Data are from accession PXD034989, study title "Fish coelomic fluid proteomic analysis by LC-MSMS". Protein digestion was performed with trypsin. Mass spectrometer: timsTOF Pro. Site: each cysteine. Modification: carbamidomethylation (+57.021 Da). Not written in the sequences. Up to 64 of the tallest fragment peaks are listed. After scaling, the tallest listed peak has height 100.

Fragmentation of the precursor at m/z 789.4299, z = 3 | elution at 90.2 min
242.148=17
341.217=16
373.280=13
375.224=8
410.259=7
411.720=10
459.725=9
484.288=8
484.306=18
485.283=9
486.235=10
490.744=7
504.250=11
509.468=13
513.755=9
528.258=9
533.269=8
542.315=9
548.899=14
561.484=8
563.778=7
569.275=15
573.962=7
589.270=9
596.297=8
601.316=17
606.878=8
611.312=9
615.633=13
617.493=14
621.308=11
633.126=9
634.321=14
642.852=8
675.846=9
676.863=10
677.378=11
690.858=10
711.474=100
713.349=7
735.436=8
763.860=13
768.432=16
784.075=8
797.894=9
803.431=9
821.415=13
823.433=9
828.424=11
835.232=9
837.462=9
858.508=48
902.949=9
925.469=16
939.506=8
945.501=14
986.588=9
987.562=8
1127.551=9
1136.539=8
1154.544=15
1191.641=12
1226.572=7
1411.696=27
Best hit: GSIRYEFATEILQM(+15.99)PIQLLK, 90%
Mods: oxidation on M14 | Formula: C108H176N26O31S | Calculated monoisotopic mass: 2365.2716 Da | Explained intensity: 31% | Cleavages seen: 6 of 19 | Observed mass: 2365.268 Da | Order taken from the database: G1-E10, P15-Q17, L18-K20
Assignments:
| m/z | ion |
|---|---|
| 373.280 | y3+ |
| 484.306 | y4-NH3+ |
| 486.235 | internal-LQM(+15.99)P |
| 504.250 | b9-H2O++ |
| 606.878 | y10++ |
| 634.321 | b11++ |
| 690.858 | b12++ |
| 711.474 | y6+ |
| 858.508 | y7+ |
| 1136.539 | b10-H2O+ |
| 1154.544 | b10+ |